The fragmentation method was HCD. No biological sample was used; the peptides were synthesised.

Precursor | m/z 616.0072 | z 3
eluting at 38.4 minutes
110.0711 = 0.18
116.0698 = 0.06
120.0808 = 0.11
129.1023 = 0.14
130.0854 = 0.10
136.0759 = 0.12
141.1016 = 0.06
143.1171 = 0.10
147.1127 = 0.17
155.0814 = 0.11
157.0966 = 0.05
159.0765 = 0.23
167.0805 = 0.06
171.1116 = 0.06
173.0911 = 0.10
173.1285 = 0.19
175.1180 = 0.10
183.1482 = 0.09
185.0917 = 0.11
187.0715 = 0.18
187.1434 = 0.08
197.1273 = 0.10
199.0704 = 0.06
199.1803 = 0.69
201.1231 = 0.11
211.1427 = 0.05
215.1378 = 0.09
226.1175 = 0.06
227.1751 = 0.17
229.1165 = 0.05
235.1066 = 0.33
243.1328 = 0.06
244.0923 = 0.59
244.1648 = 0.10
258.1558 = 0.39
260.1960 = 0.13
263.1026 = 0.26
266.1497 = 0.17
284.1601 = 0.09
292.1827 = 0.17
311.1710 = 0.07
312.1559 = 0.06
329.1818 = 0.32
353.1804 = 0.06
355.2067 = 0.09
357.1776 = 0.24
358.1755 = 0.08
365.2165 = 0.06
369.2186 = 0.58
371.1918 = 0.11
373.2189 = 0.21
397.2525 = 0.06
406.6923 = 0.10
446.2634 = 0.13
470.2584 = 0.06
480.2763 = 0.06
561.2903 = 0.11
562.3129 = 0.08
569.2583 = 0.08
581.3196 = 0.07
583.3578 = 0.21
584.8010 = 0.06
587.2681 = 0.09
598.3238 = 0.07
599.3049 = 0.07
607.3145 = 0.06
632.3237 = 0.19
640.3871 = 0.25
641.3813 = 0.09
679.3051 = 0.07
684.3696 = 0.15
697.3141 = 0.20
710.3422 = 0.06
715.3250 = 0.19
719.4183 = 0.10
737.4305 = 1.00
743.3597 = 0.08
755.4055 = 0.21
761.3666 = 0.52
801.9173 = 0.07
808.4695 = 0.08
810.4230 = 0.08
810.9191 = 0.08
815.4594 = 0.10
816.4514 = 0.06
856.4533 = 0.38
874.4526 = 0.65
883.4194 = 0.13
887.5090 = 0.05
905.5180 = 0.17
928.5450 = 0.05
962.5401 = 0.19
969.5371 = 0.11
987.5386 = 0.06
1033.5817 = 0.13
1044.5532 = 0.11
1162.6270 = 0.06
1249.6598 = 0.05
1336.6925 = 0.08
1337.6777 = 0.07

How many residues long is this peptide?
Its length is 19 residues.

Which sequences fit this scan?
{"LIPSVSSEAGPAPGPLPTR": "confident"}

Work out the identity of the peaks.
[(737.4305, "y7"), (199.1803, "a2"), (369.2186, "y7^2"), (258.1558, "y2-H2O"), (640.3871, "y6"), (373.2189, "y3"), (583.3578, "y5"), (962.5401, "y10"), (905.5180, "y9"), (227.1751, "b2"), (292.1827, "y5^2"), (266.1497, "PAP internal"), (1033.5817, "y11"), (371.1918, "PSVS internal"), (719.4183, "y7-H2O"), (175.1180, "y1"), (284.1601, "PSV internal"), (587.2681, "PSVSSE internal"), (355.2067, "y3-H2O"), (810.9191, "y17^2 13C"), (1336.6925, "y14"), (808.4695, "y8"), (810.4230, "y17^2"), (801.9173, "y17-NH3^2"), (226.1175, "AGP internal"), (365.2165, "PGPL internal"), (1162.6270, "y12"), (1249.6598, "y13"), (887.5090, "y9-H2O")]